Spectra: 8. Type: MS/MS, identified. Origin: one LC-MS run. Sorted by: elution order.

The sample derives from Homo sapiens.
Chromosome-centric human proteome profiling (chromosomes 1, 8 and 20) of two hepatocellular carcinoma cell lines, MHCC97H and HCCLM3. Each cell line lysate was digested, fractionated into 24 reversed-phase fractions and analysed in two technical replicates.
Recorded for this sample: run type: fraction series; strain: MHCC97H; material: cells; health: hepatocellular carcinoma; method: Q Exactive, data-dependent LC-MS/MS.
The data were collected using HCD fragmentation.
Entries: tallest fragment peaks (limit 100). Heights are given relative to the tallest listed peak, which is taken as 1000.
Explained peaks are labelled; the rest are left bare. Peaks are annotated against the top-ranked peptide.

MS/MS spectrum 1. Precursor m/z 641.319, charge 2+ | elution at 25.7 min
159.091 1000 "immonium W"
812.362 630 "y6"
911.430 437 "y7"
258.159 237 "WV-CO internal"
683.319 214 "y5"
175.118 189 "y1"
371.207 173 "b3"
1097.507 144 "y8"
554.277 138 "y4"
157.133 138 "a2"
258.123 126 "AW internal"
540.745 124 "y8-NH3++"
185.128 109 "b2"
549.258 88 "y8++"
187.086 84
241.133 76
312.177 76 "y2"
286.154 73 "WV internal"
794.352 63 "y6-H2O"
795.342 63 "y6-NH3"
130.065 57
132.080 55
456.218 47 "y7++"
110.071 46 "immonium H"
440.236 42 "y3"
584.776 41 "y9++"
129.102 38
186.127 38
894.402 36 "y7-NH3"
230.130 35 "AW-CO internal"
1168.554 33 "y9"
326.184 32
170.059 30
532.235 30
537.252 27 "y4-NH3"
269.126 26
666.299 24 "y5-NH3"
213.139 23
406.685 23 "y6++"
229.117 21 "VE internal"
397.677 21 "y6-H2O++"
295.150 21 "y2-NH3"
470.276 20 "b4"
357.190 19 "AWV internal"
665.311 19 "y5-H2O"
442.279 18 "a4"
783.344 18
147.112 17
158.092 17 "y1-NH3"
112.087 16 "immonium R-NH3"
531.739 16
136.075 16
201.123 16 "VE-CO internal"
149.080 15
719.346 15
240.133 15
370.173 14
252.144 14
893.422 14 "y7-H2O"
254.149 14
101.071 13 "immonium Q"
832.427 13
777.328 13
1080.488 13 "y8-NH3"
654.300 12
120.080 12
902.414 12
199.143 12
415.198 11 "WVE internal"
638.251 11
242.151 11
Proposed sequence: LAWVEENQHR [99%]
Calculated monoisotopic mass: 1280.6262 Da | Share of listed intensity explained: 86% | Protein match: Plectin (PLEC, Q15149)

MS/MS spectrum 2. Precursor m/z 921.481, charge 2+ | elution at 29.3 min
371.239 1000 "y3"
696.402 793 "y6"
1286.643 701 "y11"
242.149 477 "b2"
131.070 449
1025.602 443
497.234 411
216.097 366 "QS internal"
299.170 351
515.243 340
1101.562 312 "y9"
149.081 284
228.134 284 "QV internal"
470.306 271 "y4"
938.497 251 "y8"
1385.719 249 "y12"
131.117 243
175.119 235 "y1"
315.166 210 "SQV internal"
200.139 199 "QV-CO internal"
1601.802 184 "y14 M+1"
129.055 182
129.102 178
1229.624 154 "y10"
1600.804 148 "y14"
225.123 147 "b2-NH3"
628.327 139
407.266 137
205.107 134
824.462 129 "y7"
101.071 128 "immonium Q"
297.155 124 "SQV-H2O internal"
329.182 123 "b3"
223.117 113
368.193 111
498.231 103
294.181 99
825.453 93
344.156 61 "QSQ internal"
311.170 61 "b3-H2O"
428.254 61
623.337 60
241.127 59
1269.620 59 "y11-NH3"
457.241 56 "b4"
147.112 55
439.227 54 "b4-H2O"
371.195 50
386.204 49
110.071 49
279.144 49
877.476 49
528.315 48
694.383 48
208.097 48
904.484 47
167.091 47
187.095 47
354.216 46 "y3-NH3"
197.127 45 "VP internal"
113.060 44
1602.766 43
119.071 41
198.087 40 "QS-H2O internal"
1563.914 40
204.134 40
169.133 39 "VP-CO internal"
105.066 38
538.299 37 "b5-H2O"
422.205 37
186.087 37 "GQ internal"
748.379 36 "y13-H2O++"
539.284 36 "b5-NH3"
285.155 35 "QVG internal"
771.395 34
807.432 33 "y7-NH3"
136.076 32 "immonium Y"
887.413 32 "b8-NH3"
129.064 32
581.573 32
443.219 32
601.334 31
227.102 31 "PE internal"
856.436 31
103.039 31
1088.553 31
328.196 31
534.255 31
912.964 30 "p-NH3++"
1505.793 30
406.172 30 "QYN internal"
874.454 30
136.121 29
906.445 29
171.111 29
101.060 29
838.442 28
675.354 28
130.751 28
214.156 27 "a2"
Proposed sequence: LQSQVGQYNQPEVPVR [99%]
Calculated monoisotopic mass: 1840.9432 Da | Share of listed intensity explained: 57% | Protein match: Transcription factor 20 (TCF20, Q9UGU0)

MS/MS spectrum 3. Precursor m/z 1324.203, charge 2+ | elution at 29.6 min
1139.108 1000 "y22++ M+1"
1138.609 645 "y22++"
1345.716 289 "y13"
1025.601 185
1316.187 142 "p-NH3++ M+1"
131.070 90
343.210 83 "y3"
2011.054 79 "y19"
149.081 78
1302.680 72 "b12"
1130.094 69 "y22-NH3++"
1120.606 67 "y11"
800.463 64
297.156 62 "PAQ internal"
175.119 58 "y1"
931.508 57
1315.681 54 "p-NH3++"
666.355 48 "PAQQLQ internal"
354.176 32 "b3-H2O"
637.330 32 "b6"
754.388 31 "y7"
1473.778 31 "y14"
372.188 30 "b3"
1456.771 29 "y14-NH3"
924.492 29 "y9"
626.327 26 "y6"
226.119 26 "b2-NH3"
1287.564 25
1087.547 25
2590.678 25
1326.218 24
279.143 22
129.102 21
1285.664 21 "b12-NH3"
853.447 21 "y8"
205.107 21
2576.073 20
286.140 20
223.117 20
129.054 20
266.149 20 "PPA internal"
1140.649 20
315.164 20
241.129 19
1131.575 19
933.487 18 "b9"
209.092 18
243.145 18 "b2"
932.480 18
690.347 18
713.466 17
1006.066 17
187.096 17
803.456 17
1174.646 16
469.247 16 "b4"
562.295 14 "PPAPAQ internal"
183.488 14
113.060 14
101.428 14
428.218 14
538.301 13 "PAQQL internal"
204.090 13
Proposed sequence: NKEPPAPAQQLQPQPVAVQGPEPAR [99%]
Calculated monoisotopic mass: 2646.3878 Da | Share of listed intensity explained: 75% | Protein match: Putative divalent cation/proton antiporter TMEM165 (TMEM165, Q9HC07)

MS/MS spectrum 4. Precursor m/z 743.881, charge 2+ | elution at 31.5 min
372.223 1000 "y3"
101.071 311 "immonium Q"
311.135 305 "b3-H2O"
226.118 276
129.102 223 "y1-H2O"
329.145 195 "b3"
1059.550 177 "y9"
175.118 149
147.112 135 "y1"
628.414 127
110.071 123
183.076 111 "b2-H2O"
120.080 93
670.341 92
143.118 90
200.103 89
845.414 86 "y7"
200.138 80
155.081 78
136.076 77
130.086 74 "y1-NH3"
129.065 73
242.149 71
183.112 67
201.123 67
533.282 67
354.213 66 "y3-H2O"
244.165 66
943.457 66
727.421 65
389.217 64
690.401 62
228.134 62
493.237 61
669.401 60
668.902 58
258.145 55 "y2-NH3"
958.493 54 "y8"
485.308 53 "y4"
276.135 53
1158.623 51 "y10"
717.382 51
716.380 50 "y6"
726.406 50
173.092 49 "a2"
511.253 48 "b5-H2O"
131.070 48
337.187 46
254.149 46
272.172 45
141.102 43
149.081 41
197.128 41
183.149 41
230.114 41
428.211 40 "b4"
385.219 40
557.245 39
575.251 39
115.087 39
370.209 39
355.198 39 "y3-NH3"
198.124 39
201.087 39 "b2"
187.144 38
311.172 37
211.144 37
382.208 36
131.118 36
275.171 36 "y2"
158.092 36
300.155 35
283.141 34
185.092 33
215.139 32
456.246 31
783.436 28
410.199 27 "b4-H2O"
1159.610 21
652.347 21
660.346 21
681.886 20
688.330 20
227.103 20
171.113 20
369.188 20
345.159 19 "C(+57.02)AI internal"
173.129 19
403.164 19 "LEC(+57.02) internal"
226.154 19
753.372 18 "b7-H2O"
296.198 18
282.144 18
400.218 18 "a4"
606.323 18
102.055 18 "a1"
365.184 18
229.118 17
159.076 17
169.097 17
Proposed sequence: EAQVTLEC(+57.02)AIPQK [99%]
Calculated monoisotopic mass: 1485.7497 Da | Share of listed intensity explained: 47% | Protein match: Vigilin (HDLBP, Q00341)

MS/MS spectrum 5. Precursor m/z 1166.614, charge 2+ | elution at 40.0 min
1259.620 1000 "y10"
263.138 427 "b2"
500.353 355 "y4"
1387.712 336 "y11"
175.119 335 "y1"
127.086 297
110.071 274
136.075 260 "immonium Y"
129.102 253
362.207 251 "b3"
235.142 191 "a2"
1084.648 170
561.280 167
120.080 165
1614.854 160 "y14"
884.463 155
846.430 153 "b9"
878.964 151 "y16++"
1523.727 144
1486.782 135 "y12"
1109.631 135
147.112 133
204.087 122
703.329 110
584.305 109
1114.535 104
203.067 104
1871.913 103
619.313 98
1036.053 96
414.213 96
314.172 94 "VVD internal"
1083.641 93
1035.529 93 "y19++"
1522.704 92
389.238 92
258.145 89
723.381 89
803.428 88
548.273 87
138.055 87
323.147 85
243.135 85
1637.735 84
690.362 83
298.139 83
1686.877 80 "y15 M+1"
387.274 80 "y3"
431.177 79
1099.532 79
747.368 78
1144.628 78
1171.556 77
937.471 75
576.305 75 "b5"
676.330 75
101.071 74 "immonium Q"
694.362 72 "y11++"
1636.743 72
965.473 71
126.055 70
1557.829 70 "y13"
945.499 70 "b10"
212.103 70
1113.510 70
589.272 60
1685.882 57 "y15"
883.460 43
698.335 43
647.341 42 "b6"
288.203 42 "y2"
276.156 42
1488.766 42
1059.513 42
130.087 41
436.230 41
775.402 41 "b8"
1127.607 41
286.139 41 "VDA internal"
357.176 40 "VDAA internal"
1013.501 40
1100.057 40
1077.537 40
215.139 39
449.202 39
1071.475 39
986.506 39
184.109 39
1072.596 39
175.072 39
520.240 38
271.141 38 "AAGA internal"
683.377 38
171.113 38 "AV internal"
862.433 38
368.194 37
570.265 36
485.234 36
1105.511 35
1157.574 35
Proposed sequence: YVVVDAAGAVKPQC(+57.02)C(+57.02)VDIVIR [99%]
Calculated monoisotopic mass: 2331.2079 Da | Share of listed intensity explained: 45% | Protein match: Motile sperm domain-containing protein 1 (MOSPD1, Q9UJG1)

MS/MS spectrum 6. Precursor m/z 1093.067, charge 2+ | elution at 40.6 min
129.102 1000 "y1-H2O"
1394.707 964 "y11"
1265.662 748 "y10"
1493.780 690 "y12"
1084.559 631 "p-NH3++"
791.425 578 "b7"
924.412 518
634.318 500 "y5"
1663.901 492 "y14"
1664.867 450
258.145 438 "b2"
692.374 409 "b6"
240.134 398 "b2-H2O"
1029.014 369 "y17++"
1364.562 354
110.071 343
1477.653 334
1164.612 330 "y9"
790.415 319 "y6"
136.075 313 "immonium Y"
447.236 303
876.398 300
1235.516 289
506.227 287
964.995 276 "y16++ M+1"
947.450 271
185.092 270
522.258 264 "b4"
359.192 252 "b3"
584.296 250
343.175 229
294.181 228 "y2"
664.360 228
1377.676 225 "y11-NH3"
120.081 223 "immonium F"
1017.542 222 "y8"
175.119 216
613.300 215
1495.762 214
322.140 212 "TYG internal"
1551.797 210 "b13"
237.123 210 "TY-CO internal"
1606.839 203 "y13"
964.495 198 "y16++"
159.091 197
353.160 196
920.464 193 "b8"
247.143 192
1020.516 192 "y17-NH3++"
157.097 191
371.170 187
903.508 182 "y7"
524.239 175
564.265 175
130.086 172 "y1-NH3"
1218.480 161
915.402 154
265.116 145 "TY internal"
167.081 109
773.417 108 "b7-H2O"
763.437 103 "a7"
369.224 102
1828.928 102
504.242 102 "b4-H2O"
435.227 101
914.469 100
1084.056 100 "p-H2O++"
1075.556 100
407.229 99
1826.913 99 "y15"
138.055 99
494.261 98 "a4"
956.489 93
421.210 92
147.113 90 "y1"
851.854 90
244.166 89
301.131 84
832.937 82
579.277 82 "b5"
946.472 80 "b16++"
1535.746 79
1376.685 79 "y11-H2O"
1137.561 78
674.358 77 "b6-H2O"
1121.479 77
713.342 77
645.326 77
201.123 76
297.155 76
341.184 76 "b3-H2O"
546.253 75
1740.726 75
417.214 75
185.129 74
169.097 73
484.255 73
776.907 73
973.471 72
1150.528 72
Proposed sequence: KETYGLVETFNLRPNEFK [99%]
Calculated monoisotopic mass: 2184.1215 Da | Share of listed intensity explained: 58% | Protein match: ATP synthase mitochondrial F1 complex assembly factor 1 (ATPAF1, Q5TC12)

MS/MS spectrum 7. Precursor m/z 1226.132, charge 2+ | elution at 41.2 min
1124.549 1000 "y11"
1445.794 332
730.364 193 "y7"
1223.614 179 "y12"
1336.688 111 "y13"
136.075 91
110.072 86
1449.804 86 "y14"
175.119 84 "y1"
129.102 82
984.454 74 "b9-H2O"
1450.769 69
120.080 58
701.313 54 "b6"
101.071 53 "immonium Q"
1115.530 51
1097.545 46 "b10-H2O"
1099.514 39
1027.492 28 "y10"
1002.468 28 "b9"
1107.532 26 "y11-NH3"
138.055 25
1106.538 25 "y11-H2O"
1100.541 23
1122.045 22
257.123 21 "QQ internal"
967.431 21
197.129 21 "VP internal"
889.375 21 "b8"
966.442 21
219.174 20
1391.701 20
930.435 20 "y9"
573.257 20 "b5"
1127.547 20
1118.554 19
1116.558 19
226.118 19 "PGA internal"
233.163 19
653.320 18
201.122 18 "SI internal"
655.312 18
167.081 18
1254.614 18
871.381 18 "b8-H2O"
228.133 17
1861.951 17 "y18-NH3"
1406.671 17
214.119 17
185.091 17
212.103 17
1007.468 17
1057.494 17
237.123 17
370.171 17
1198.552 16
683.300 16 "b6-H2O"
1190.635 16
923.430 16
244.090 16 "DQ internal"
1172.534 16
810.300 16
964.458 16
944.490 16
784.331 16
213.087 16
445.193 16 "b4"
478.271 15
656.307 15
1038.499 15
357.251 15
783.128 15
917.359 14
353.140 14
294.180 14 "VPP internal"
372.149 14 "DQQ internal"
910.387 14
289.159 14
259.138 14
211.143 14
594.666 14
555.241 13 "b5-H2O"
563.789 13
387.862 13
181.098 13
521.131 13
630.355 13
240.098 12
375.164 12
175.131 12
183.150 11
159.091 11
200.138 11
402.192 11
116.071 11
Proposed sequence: TDLDQQTSILIVPPAEPGAC(+57.02)AVR [99%]
Calculated monoisotopic mass: 2450.2475 Da | Share of listed intensity explained: 56% | Protein match: Rab proteins geranylgeranyltransferase component A 2 (CHML, P26374)

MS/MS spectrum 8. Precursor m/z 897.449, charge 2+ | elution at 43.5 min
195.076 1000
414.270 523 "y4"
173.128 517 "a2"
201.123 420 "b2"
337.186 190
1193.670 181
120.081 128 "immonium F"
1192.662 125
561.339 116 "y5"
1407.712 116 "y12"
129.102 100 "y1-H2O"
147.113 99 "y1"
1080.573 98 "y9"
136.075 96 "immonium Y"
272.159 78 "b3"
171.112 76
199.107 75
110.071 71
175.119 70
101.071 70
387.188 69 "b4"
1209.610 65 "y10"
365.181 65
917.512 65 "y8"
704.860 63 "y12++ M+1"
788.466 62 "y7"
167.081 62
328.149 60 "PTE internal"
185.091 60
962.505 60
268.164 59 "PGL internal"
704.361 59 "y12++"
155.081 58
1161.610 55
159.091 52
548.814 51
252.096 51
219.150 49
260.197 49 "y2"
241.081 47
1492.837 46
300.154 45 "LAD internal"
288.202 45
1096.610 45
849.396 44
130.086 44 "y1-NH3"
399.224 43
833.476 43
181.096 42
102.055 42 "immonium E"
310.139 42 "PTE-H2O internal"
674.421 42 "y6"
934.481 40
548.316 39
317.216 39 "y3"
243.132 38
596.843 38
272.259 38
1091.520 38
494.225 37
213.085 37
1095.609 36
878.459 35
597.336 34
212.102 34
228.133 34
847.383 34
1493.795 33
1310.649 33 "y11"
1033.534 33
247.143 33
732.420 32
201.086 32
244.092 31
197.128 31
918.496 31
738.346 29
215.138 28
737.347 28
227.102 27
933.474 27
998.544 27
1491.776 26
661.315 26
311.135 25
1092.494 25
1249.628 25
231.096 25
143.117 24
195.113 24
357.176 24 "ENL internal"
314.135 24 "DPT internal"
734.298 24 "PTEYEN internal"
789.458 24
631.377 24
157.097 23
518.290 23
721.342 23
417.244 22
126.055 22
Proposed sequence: SLADPTEYENLFPGLK [99%]
Calculated monoisotopic mass: 1792.8883 Da | Share of listed intensity explained: 44% | Protein match: Coatomer subunit beta' (COPB2, P35606)